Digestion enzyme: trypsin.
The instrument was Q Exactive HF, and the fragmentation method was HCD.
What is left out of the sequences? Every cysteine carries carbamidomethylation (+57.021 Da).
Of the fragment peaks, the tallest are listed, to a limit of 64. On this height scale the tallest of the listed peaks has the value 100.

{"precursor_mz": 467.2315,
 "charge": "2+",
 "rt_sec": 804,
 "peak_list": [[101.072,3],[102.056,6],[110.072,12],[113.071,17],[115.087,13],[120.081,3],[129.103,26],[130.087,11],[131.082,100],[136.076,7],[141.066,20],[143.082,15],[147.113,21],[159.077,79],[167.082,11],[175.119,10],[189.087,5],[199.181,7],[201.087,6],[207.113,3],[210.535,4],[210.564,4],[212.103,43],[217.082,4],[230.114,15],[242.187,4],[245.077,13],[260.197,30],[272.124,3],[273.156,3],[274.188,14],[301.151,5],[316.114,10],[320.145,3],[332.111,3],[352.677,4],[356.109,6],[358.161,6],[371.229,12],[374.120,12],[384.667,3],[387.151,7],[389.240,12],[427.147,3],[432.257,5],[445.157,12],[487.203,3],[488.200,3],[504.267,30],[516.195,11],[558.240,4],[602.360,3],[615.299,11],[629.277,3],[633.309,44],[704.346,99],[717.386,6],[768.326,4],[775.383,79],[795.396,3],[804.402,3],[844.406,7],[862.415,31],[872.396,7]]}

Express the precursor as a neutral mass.
932.448 Da, where the mass equals 2 times (m/z − 1.00728).

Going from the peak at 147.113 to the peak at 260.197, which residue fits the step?
Observed 113.084, residue mass 113.084, matched to leucine or isoleucine (L/I).

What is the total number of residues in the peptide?
A total of 9 residues.

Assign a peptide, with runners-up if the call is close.
1. ASAAEDELK [confident]

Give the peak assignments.
102.056 = E immonium; 115.087 = int. AA-CO; 129.103 = y1-H2O+; 130.087 = y1-NH3+; 131.082 = a2+; 141.066 = b2-H2O+; 143.082 = int. AA; 147.113 = y1+; 159.077 = b2+; 201.087 = int. AE; 212.103 = b3-H2O+; 217.082 = int. ED-CO; 230.114 = b3+; 242.187 = y2-H2O+; 245.077 = int. ED; 260.197 = y2+; 272.124 = int. AAE; 273.156 = a4+; 301.151 = b4+; 316.114 = int. AED; 352.677 = y6++; 356.109 = int. EDE-H2O; 358.161 = int. DEL; 371.229 = y3-H2O+; 374.120 = int. EDE; 387.151 = int. AAED; 389.240 = y3+; 445.157 = int. AEDE; 487.203 = int. EDEL; 504.267 = y4+; 615.299 = y5-H2O+; 633.309 = y5+; 704.346 = y6+; 775.383 = y7+; 844.406 = y8-H2O+; 862.415 = y8+

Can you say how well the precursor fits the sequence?
The error is +3.6 ppm, given a calculated m/z of 467.2298.

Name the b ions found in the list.
b2, b3 and b4.

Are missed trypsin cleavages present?
No site was missed.

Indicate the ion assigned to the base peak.
Assignment for m/z 131.082: a2+, i.e. the first 2 residues (AS), charge 1+, minus CO.